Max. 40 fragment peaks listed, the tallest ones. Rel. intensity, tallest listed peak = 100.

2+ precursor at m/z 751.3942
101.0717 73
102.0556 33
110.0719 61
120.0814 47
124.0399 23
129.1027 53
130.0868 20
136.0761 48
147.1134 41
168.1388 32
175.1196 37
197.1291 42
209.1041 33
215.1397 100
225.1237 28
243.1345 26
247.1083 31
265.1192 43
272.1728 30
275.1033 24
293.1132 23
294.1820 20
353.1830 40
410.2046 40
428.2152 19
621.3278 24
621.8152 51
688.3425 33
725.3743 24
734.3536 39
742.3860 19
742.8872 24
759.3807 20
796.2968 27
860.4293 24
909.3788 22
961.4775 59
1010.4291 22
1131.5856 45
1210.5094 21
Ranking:
* EIQGLTTAHEQFK, 99%
PTMs: none; Calculated monoisotopic mass: 1500.7573 Da; Precursor mass error: +11.0 ppm; Protein: Alpha-actinin-1 (ACTN1, P12814); Protein positions: 543-555; Observed mass: 1500.774 Da
Peak identities: 147.1134 = y1, 294.1820 = y2, 688.3425 = y5, 759.3807 = y6, 860.4293 = y7, 961.4775 = y8, 1131.5856 = y10, 243.1345 = b2, 428.2152 = b4, 129.1027 = y1-18, 130.0868 = y1-17, 621.8152 = y11-17^2, 225.1237 = b2-18, 353.1830 = b3-18, 410.2046 = b4-18, 102.0556 = a1, 215.1397 = a2, 742.3860 = precursor-18^2, 209.1041 = internal-AH, 101.0717 = Q immonium, 110.0719 = H immonium, 120.0814 = F immonium, 742.8872 = precursor-18^2 iso1

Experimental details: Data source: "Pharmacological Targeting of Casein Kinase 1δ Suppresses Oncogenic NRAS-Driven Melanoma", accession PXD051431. Source organism: Homo sapiens. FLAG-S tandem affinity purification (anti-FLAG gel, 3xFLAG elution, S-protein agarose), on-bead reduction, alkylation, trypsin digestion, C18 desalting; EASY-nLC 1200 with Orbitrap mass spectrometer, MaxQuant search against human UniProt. Recorded for this sample: strain: SK-MEL-103; material: cells; treatment: bait: FLAG-S-NRAS Q61R; extract: tandem affinity purification (anti-FLAG then S-protein). Digestion: trypsin. Spectra from Q Exactive, fragmentation method HCD.